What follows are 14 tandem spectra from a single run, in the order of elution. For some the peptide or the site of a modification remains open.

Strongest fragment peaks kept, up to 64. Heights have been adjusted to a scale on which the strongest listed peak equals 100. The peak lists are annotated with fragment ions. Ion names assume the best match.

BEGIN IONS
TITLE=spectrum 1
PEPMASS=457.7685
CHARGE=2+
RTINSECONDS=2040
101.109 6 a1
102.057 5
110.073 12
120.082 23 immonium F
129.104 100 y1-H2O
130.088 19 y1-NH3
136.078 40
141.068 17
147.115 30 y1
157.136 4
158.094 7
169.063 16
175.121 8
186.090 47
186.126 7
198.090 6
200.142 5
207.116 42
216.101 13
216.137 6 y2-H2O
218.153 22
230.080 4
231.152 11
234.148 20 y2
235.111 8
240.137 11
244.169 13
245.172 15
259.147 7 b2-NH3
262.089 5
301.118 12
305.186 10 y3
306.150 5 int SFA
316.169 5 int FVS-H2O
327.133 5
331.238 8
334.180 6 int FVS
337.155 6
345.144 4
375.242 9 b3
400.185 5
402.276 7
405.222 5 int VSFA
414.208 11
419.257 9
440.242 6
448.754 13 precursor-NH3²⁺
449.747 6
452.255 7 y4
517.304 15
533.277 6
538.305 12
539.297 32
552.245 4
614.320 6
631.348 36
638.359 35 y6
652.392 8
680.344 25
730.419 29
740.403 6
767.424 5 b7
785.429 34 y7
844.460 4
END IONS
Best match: KFVSFASK as its M+1 isotope
Chance of being right: 99%
Alternative assignments: nothing close
Molecular formula: C44H68N10O11; Bond coverage: 7 of 7; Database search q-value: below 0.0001; Protein: NAD(P)H-dependent oxidoreductase (KII88_03060, A0AB35FY76); Neutral mass: 913.522 Da (M+1 peak)

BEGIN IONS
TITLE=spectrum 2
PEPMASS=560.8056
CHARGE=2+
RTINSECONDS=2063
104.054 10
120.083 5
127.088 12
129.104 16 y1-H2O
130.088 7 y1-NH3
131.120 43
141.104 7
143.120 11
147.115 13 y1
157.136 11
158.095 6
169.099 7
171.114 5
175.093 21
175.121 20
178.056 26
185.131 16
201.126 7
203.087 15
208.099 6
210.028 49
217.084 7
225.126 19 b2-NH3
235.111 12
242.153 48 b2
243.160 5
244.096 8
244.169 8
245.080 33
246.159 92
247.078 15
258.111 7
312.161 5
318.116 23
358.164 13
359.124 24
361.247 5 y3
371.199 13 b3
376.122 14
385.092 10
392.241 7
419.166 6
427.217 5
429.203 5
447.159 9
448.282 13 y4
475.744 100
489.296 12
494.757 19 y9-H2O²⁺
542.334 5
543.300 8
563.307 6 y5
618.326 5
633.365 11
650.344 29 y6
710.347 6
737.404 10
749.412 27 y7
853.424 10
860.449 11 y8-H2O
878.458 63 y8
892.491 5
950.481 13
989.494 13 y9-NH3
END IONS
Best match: LQEVSDSITK as its M+1 isotope
Chance of being right: 99%
Alternative assignments: nothing close
Molecular formula: C47H82N12O19; Bond coverage: 7 of 9; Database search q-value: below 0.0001; Neutral mass: 1119.597 Da (M+1 peak)

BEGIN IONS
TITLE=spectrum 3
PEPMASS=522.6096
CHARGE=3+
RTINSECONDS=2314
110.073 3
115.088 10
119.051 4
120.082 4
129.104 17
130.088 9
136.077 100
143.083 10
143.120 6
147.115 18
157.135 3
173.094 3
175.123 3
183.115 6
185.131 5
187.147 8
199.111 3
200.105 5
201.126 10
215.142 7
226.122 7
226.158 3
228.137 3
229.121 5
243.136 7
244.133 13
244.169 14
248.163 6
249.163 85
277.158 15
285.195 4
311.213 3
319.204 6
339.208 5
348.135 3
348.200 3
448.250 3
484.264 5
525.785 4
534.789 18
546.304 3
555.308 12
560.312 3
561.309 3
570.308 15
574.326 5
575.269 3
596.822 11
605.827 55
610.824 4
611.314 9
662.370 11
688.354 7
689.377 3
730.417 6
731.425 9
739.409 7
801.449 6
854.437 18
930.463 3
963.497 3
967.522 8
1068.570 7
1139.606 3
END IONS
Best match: not identified
Neutral mass: 1564.807 Da

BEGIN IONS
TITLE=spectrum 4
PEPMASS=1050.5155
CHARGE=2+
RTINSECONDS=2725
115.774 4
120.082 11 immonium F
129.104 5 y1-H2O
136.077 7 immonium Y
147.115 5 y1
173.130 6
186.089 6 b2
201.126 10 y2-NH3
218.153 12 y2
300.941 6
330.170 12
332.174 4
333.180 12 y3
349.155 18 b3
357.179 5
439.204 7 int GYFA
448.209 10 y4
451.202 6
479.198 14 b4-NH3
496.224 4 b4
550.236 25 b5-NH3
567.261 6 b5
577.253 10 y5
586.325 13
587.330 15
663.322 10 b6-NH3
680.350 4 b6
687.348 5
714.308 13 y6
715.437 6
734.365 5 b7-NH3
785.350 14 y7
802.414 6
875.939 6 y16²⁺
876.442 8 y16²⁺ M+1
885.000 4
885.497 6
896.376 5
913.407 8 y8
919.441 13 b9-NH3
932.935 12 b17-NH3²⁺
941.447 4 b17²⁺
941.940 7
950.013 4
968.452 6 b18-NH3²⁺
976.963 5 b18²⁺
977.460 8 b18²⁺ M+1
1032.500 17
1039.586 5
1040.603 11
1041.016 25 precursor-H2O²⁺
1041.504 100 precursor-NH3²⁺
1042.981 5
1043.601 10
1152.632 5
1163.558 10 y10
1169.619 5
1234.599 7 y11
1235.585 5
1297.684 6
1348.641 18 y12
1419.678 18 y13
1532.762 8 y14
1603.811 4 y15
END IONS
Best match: QGYFALANAIHQAHEDDAK as its M+1 isotope
Chance of being right: 99%
Alternative assignments: nothing close
Molecular formula: C92H135N27O30; Bond coverage: 16 of 18; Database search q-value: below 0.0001; Neutral mass: 2099.016 Da (M+1 peak)

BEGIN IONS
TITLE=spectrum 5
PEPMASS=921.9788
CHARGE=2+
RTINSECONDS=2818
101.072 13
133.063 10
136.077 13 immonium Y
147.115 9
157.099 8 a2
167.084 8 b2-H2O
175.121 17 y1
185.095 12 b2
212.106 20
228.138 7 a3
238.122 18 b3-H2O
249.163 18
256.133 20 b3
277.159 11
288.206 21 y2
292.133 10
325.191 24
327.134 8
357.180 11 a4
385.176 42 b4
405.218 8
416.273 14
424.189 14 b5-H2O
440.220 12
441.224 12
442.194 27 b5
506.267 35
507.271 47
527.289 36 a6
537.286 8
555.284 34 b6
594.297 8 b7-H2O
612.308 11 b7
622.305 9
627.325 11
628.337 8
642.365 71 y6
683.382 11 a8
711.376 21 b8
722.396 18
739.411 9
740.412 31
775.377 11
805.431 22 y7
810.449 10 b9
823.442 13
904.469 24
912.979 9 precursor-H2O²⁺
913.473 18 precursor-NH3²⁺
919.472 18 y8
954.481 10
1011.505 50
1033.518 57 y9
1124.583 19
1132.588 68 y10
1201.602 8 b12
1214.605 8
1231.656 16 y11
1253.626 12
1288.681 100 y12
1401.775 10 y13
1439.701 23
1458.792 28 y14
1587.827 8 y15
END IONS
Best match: PSAEGIGVVNNYPEGALR
Chance of being right: 99%
Alternative assignments: nothing close
Molecular formula: C80H127N23O27; Bond coverage: 13 of 17; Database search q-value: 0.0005; Neutral mass: 1841.943 Da

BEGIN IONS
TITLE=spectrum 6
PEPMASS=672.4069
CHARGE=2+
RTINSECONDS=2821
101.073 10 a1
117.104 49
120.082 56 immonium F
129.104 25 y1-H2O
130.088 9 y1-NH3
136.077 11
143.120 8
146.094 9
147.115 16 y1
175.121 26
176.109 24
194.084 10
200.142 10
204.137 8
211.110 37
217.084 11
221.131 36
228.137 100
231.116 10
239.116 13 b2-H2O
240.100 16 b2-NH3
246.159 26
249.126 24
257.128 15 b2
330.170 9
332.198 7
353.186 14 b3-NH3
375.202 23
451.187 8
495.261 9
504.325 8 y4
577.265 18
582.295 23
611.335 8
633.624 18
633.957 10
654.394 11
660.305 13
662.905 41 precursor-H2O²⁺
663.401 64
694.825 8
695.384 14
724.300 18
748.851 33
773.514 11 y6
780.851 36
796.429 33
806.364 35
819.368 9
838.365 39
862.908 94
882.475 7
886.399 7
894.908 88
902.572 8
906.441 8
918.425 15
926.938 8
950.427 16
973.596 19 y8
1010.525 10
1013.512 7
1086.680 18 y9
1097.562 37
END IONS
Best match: QQLAELRPFIK as its M+1 isotope
Chance of being right: 85%
Alternative assignments: nothing close
Molecular formula: C62H103N17O16; Bond coverage: 5 of 10; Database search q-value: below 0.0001; Protein: Site-specific DNA-methyltransferase (adenine-specific) (C122C_1919, A0ABP2B1R7); Neutral mass: 1342.799 Da (M+1 peak)

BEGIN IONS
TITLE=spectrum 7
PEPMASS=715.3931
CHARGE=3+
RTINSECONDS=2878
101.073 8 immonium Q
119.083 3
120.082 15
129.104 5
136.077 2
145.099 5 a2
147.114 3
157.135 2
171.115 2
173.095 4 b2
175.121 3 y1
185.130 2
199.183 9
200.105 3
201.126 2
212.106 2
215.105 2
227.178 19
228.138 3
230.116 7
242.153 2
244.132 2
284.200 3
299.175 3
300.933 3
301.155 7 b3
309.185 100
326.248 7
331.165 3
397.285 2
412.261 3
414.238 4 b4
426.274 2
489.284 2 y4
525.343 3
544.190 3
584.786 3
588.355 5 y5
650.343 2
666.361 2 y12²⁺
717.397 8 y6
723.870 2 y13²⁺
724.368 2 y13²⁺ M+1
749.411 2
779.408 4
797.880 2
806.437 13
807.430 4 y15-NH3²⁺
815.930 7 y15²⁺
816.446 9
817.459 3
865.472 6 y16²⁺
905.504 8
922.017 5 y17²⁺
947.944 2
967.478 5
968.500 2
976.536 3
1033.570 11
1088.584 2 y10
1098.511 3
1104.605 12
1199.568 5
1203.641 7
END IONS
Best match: TAQLVALDKN[+0.9840]GNTVEVNLSR as its M+1 isotope
Chance of being right: 90%
Alternative assignments: nothing close
Molecular formula: C90H155N27O33; Bond coverage: 11 of 19; Neutral mass: 2143.157 Da (M+1 peak)

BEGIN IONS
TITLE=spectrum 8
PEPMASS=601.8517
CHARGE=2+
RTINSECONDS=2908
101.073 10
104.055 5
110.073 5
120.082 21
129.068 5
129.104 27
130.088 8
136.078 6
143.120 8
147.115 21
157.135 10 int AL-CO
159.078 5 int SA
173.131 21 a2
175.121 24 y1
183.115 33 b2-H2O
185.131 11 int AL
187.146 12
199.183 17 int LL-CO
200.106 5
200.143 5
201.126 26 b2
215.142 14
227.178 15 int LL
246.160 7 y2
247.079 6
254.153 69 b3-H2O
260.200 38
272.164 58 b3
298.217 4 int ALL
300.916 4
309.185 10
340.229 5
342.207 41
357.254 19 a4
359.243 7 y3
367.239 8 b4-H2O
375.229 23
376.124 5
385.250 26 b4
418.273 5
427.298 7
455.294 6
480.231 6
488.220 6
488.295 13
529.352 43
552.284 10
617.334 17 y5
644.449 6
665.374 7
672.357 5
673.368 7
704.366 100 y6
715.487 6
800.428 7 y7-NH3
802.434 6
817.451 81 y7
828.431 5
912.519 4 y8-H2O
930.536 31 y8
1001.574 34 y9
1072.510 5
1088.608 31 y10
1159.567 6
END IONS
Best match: ISALLSEEIAR as its M+1 isotope
Chance of being right: 99%
Alternative assignments: nothing close
Molecular formula: C52H92N14O18; Bond coverage: 9 of 10; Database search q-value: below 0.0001; Protein: ATP-dependent DNA helicase (pcrA, A0AB35FZY1); Neutral mass: 1201.689 Da (M+1 peak)

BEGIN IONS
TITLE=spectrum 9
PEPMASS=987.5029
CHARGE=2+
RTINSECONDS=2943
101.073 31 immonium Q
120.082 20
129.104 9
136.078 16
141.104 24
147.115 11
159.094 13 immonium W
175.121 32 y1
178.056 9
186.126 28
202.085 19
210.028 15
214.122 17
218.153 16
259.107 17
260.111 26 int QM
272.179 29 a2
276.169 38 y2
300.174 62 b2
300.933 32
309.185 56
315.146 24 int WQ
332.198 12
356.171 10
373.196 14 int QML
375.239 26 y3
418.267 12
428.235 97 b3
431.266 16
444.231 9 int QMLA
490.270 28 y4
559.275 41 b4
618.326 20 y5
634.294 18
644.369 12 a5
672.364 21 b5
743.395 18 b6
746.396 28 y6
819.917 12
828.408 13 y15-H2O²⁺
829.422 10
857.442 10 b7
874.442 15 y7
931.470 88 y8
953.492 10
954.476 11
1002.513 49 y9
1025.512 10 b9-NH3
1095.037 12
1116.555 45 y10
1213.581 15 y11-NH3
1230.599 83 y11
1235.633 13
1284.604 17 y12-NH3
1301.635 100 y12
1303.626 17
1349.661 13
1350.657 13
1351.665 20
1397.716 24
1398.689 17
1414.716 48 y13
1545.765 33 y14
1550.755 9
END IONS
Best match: LWQMLANNAGQQQDVTR as its M+1 isotope
Chance of being right: 99%
Alternative assignments: nothing close
Molecular formula: C83H133N27O27S; Bond coverage: 15 of 16; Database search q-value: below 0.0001; Protein: tRNA(Met) cytidine acetate ligase (tmcAL, A0AB35FXI6); Neutral mass: 1972.991 Da (M+1 peak)

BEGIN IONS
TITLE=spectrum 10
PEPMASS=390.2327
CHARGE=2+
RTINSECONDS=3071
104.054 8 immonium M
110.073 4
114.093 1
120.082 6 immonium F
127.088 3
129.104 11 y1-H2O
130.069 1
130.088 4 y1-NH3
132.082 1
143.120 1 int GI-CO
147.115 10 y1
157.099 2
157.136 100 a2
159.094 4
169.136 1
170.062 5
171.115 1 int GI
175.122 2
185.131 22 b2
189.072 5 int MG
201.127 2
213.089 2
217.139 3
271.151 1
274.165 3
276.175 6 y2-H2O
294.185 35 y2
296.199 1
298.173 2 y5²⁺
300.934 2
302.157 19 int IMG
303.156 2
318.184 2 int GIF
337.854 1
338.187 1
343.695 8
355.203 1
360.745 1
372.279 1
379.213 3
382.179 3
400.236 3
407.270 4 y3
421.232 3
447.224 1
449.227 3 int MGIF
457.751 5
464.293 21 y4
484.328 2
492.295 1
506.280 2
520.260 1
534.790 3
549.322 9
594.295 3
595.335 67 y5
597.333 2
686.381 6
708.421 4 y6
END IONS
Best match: AIMGIFK
Chance of being right: 99%
Alternative assignments: nothing close
Molecular formula: C37H62N8O8S; Bond coverage: 6 of 6; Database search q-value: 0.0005; Neutral mass: 778.451 Da

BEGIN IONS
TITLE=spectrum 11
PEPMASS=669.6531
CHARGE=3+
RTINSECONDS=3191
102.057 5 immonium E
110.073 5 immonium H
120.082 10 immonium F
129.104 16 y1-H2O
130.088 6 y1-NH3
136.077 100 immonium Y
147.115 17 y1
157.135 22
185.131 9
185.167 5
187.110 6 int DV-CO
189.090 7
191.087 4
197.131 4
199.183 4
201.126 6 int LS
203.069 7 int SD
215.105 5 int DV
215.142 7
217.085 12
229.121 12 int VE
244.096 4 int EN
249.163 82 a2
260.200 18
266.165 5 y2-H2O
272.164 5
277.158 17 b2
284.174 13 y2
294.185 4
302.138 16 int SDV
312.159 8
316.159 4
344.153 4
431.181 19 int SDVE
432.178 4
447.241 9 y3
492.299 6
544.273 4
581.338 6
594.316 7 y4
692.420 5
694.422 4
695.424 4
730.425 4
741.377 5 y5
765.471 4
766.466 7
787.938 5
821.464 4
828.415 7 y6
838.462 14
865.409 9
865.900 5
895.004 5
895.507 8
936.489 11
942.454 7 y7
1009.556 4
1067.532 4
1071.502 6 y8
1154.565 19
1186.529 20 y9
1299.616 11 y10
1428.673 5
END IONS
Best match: YLSDVEIDENSFFYHK as its M+1 isotope
Chance of being right: 99%
Alternative assignments: nothing close
Molecular formula: C93H128N20O30; Bond coverage: 11 of 15; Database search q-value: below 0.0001; Protein: DNA ligase (ligA, A0AB35G0Y7); Neutral mass: 2005.937 Da (M+1 peak)

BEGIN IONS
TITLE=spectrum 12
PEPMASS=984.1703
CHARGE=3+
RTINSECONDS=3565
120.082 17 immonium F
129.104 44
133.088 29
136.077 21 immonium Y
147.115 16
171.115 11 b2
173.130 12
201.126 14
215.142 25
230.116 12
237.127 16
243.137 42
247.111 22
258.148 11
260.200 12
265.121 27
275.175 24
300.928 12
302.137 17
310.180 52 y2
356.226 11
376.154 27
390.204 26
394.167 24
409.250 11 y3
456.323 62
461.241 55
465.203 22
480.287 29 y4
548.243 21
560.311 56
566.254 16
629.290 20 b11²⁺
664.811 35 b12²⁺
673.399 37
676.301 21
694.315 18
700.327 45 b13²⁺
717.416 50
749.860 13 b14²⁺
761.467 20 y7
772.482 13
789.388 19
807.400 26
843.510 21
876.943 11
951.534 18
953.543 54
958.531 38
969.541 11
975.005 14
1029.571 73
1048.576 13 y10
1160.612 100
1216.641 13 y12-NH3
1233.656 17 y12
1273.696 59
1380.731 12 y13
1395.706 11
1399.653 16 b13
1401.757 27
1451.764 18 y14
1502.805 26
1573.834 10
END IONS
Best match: AVLEM[+15.9949]VHQSMDAAVAFANGETPAIAVKY as its M+1 isotope
Chance of being right: 45%
Alternative assignments: AVLEMVHQSM[+15.9949]DAAVAFANGETPAIAVKY as its M+1 isotope - 40%
These differ only in where the modification sits.
Neutral mass: 2949.489 Da (M+1 peak)

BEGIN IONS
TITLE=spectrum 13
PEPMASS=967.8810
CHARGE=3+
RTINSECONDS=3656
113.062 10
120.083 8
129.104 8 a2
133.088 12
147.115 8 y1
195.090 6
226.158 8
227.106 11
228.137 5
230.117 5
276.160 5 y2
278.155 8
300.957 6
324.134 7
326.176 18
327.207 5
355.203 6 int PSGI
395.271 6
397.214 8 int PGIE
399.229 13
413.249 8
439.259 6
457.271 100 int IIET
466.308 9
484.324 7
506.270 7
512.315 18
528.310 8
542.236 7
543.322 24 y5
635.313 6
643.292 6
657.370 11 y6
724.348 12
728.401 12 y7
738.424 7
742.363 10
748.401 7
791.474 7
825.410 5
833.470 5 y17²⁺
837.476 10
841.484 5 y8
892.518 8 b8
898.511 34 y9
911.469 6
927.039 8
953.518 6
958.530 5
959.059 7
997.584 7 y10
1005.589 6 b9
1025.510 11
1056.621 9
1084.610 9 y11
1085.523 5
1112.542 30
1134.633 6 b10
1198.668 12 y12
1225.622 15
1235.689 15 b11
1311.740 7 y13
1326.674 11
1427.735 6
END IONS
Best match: VGNPKPWIIETPSGILNSVGLANPGIEK as its M+1 isotope
Chance of being right: 99%
Alternative assignments: nothing close
Molecular formula: C132H214N34O39; Bond coverage: 15 of 27; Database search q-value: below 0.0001; Protein: Dihydroorotate dehydrogenase (pyrD, A0ABS7V3T8); Neutral mass: 2900.621 Da (M+1 peak)

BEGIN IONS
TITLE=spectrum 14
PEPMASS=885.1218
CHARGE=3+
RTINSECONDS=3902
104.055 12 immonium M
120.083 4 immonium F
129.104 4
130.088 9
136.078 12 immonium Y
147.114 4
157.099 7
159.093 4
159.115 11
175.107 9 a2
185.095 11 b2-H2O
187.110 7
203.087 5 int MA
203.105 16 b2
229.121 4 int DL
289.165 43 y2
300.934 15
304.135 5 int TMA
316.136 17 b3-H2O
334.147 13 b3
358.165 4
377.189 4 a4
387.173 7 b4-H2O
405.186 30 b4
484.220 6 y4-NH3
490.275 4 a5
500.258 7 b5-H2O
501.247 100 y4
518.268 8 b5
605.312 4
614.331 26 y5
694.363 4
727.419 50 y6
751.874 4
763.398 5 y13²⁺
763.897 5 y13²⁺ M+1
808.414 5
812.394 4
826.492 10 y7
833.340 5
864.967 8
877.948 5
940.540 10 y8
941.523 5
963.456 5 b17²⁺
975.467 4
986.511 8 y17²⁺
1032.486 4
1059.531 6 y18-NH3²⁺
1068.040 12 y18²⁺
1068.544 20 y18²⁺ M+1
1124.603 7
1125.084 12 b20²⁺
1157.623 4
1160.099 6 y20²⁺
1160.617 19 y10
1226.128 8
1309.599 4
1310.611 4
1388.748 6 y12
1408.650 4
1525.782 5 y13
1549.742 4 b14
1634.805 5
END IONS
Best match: TTMAIYGELFHDLGYNVLIPDNR as its M+1 isotope
Chance of being right: 99%
Alternative assignments: nothing close
Molecular formula: C120H182N30O36S; Bond coverage: 16 of 22; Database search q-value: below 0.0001; Neutral mass: 2652.344 Da (M+1 peak)

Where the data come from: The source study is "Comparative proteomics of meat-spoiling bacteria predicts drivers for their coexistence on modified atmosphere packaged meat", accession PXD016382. Experimental condition: material: bacterial cells; medium: meat simulation medium; time: exponential growth phase. Digested with trypsin. Instrument: Q Exactive HF-X (fragmentation by HCD).